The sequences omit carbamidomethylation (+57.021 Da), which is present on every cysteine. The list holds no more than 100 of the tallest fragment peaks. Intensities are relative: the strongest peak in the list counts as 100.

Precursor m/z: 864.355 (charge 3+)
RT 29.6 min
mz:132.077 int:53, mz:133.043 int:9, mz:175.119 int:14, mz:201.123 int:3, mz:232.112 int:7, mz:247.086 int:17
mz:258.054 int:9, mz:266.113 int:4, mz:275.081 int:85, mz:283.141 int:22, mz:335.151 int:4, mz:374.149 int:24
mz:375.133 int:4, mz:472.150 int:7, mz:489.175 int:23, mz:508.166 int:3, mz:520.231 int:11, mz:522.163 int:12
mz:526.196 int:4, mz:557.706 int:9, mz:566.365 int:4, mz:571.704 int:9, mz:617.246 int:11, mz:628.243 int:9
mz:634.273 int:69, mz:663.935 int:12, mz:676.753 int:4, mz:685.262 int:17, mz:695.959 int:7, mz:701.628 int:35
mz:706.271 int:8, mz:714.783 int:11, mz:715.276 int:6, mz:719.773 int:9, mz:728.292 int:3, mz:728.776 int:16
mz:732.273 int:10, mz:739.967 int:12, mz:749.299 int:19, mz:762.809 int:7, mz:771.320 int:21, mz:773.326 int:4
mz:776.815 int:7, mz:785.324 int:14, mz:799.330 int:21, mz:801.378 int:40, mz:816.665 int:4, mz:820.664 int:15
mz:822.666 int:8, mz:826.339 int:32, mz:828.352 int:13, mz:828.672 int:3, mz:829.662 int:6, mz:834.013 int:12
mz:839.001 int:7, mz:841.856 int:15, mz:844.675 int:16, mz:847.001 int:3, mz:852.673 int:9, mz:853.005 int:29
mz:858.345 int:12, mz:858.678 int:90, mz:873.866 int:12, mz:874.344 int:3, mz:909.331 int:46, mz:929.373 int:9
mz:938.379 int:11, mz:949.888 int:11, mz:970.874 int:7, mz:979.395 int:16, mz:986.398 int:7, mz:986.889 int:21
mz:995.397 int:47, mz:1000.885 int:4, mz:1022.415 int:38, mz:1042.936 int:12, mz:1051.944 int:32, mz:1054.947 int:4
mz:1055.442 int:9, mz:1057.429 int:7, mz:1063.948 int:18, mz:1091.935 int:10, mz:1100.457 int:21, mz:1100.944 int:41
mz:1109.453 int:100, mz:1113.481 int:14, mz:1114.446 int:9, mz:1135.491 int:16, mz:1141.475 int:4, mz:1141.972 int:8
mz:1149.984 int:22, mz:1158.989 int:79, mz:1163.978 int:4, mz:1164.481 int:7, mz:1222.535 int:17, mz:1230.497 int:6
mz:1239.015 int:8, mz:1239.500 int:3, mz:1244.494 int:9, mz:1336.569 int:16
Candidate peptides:
  NCVDINECVLNSLLCDNGQCR and a calcium ion in place of two protons (+37.947 Da), position not fixed by the fragments - 0.90
Source protein: Fibrillin-1 (FBN1, P35555)
Residues: 762-782
Annotation: y18²⁺ at 1109.453; parent-NH3³⁺ at 858.678; b2 at 275.081; y19²⁺ at 1158.989; y5 at 634.273; y16²⁺ at 995.397; y7 at 909.331; y18-NH3²⁺ at 1100.944; y8 at 1022.415; y20³⁺ at 826.339; y17²⁺ at 1051.944; b3 at 374.149; b4 at 489.175; y19-H2O²⁺ at 1149.984; y16-NH3²⁺ at 986.889; y18-H2O²⁺ at 1100.457; y6 at 749.299; y10 at 1222.535; a2 at 247.086; y9 at 1135.491; y11 at 1336.569; y1 at 175.119; y17-H2O²⁺ at 1042.936; parent-H2O³⁺ at 858.345; y18³⁺ at 739.967; y15²⁺ at 938.379; y4 at 520.231; y5-NH3 at 617.246; y6-NH3 at 732.273; b2-NH3 at 258.054; Imm-C(cam) at 133.043; y15-H2O²⁺ at 929.373; y20²⁺ at 1239.015; b4-NH3 at 472.150; y3²⁺ at 232.112; y16-H2O²⁺ at 986.398; y20-NH3²⁺ at 1230.497; y2 at 335.151; int(CVD) at 375.133; int(SL) at 201.123

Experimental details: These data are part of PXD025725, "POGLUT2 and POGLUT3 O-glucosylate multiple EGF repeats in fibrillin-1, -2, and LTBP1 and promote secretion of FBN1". Sample organism: Homo sapiens. Proteolysis was carried out with trypsin. The mass spectrometer used was Q Exactive, with HCD as the fragmentation method.